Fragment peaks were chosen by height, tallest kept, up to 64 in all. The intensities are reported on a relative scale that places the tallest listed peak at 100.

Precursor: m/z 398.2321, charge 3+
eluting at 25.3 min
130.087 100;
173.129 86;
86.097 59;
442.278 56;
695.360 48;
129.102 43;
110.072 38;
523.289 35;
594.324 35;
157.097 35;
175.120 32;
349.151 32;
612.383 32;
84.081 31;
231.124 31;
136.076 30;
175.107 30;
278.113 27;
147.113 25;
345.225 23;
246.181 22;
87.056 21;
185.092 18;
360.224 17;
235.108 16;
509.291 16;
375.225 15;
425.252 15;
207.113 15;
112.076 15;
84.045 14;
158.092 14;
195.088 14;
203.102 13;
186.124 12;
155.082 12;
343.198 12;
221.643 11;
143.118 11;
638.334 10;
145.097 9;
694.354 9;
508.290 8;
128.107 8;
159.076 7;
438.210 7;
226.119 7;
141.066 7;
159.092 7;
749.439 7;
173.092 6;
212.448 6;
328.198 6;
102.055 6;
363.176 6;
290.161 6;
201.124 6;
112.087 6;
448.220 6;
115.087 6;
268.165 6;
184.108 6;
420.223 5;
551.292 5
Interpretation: SIDKHGLPGLR
How sure: almost certain, 99%
Modified residues: none
Elemental formula: C52H89N17O15
Theoretical neutral mass: 1191.6724 Da
Error: +1.7 ppm
Neutral mass: 1191.674 Da
Order taken from the database: S1-I2, D3-K4, G6-L7, G9-L10
Explained peaks:
K-NH3 immonium	84.081
L/I immonium	86.097
H immonium	110.072
R-NH3 immonium	112.087
y1-NH3	158.092
a2	173.129
y1	175.120
b2	201.124
y4²⁺	221.643
int GLP	268.165
y3-NH3	328.198
y3	345.225
y7²⁺	375.225
y4-NH3	425.252
int DKHG	438.210
y4	442.278
y6	612.383
y7	749.439

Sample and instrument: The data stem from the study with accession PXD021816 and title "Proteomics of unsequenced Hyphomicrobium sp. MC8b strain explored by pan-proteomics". The sample under study is from Hyphomicrobium sp. MC8b. The sample: strain: MC8b; material: cells; medium: mineral minimal medium; time: exponential phase; genome: PRJEB40967. The enzyme used for digestion was trypsin. The experiment used Q Exactive HF as its mass spectrometer.